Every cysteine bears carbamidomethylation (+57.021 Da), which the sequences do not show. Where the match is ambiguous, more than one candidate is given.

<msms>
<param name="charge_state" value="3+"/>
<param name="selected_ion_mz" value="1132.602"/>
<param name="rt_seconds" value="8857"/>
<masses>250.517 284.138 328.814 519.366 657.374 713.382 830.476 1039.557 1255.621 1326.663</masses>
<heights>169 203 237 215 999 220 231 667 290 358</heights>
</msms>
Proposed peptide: QLAVLSAFLGPDQTATETLLATDPDVAPWVQK
Probability correct: 0.60
Observed mass: 3394.784 Da
Peak annotations: y5 (657.37); y9 (1039.56); y11 (1255.62); y12 (1326.66); b8 (830.48); internal PW (284.14)

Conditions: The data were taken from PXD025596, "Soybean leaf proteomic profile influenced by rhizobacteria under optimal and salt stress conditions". The sample originates from Glycine max. The sample: material: leaf; setting: growth chamber, vermiculite; time: 28 days after planting. The sample was digested using trypsin. Instrument for these spectra: Q Exactive HF.